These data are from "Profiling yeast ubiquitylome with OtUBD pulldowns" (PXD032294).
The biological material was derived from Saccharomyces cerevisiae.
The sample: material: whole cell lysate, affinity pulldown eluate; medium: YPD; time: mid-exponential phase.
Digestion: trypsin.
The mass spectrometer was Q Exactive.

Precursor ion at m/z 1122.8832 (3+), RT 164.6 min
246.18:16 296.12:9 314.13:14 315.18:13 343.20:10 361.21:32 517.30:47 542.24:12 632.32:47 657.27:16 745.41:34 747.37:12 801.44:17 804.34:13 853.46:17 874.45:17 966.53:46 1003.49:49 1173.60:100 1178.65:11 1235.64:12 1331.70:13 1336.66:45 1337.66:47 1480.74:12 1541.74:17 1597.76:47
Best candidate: LNWKPVDIPDTLDDFGGFYGLEEIDGVDVK, fairly high, 90%
Mods: none; Monoisotopic mass: 3365.6344 Da; Explained intensity: 83%; Bond coverage: 12 of 29; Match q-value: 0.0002; Protein's organism: Saccharomyces cerevisiae; Order taken from the database: L1-D7, P9-F15, G16-F18, G20-L21, G26-V27, V29-K30
Assignments: 246.18 y2 | 296.12 internal-PDT-H2O | 314.13 internal-PDT | 315.18 internal-WK | 343.20 y3-H2O | 361.21 y3 | 517.30 y5 | 542.24 internal-PDTLD | 632.32 y6 | 745.41 y7 | 853.46 b7 | 874.45 y8 | 966.53 b8 | 1003.49 y9 | 1173.60 y11 | 1336.66 y12 | 1337.66 y12 13C | 1597.76 y15